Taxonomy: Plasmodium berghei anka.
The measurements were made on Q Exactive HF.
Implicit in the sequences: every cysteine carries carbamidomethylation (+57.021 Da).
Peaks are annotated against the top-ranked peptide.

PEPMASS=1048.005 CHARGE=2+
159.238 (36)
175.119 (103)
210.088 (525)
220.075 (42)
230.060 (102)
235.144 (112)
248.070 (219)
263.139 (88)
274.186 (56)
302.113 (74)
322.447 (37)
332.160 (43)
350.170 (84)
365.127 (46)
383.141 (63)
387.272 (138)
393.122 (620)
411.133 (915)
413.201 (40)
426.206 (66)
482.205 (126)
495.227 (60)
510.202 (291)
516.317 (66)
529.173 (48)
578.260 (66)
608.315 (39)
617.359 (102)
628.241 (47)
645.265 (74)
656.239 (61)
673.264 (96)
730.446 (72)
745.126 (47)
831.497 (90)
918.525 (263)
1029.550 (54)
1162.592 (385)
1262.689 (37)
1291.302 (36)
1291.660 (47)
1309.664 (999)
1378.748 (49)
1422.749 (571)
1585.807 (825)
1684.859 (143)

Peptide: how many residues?
17 residues long.

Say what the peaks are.
175.119 y1
274.186 y2
387.272 y3
516.317 y4
617.359 y5
730.446 y6
831.497 y7
918.525 y8
1162.592 y10
1309.664 y11
1422.749 y12
1585.807 y13
248.070 b2
411.133 b3
510.202 b4
673.264 b5
1029.550 y9-18
1291.660 y11-18
230.060 b2-18
393.122 b3-18
220.075 a2
383.141 a3
482.205 a4
645.265 a5
235.144 internal YV-28
263.139 internal YV
332.160 internal SYV-18
350.170 internal SYV
426.206 internal YVY

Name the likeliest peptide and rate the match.
1. CSYVYIFDESTLTEIVR (0.99)